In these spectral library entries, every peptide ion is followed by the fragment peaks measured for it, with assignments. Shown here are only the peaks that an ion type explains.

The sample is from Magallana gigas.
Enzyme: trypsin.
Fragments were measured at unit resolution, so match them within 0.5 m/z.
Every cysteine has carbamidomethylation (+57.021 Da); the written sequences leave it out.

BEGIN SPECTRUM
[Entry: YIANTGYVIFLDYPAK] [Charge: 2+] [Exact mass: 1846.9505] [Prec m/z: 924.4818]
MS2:
- 853.4 1000 (y7)
- 966.5 963 (y8)
- 1285.6 911 (y11)
- 1065.6 700 (y9)
- 478.3 435 (y4)
- 865.4 416 (b8-NH3)
- 1228.6 382 (y10)
- 1571.8 382 (y14)
- 1286.6 348 (y11+i)
- 593.3 318 (y5)
- 1386.7 310 (y12)
- 967.5 305 (y8+i)
- 766.4 290 (b7-NH3)
- 706.4 287 (y6)
- 854.5 271 (y7+i)
- 978.4 263 (b9-NH3)
- 1066.5 251 (y9+i)
- 1500.7 236 (y13)
- 1370.6 234 (b12)
- 786.3 226 (y14^2)
- 1229.6 185 (y10+i)
- 1572.7 177 (y14+i)
- 864.4 173 (b8-H2O)
- 995.5 172 (b9)
- 882.5 172 (b8)
- 620.3 171 (b6)
- 765.4 153 (b7-H2O)
- 866.3 144 (b8-NH3+i)
- 977.5 142 (b9-H2O)
- 979.4 141 (b9-NH3+i)
- 1142.5 138 (b10)
- 315.3 136 (y3)
END SPECTRUM
Confidence: secure, 99%

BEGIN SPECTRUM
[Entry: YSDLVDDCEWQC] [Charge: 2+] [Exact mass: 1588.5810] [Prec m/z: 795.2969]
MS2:
- 1012.2 1000 (y7)
- 578.2 519 (b5)
- 1411.5 433 (b11)
- 782.2 353 (y5)
- 897.2 302 (y6)
- 1013.2 267 (y7+i)
- 786.1 255 (parent-H2O^2)
- 1283.4 230 (b10)
- 1097.3 218 (b9)
- 968.3 199 (b8)
- 693.3 187 (b6)
- 1412.5 179 (b11+i)
- 493.1 159 (y3)
- 1111.2 152 (y8)
- 808.2 145 (b7)
- 1284.4 113 (b10+i)
- 550.2 95 (a5)
- 1098.3 91 (b9+i)
- 969.5 88 (b8+i)
- 898.3 79 (y6+i)
- 479.2 69 (b4)
- 995.3 68 (y7-NH3)
- 783.2 65 (y5+i)
- 694.3 57 (b6+i)
- 809.4 57 (b7+i)
- 1112.2 56 (y8+i)
- 560.3 55 (b5-H2O)
- 622.3 53 (y4)
- 579.2 52 (b5+i)
- 451.3 45 (a4)
- 494.2 40 (y3+i)
END SPECTRUM
Confidence: secure, 99%